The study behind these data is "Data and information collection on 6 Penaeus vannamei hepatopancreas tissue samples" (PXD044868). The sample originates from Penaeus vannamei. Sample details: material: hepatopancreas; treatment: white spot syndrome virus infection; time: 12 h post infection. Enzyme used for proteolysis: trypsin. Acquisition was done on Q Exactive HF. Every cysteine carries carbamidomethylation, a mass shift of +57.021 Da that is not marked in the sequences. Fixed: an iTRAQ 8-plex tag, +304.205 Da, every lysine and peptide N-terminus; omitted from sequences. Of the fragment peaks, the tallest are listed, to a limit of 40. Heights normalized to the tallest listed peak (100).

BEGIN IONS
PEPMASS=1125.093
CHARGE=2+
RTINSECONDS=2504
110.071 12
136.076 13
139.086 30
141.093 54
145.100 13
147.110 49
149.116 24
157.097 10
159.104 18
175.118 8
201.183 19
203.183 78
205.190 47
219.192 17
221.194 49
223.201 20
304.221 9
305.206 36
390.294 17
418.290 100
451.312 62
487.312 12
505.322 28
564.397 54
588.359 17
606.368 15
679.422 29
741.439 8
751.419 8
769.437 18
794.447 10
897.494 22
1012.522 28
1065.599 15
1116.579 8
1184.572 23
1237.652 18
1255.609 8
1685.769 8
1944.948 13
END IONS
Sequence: LSTYQDGDASLDDLK [firm, 99%]
Modifications: only the fixed ones
Chemical formula: C83[13C]14H157N23[15N]2O35
Intensity explained: 51%
Cleavages seen: 12 of 14
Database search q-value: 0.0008
Species: Penaeus vannamei
Neutral mass: 2248.171 Da
Peaks accounted for: 418.29 (b1), 451.31 (y1), 564.40 (y2), 679.42 (y3), 1012.52 (b6), 505.32 (b2), 1184.57 (b8), 897.49 (b5), 769.44 (b4), 1237.65 (y9), 588.36 (b3-H2O), 390.29 (a1), 1065.60 (y7), 606.37 (b3), 136.08 (Imm-Y), 487.31 (b2-H2O), 794.45 (y4), 741.44 (a4), 751.42 (b4-H2O), 1685.77 (b13), 1116.58 (precursor-NH3++), 1255.61 (b9)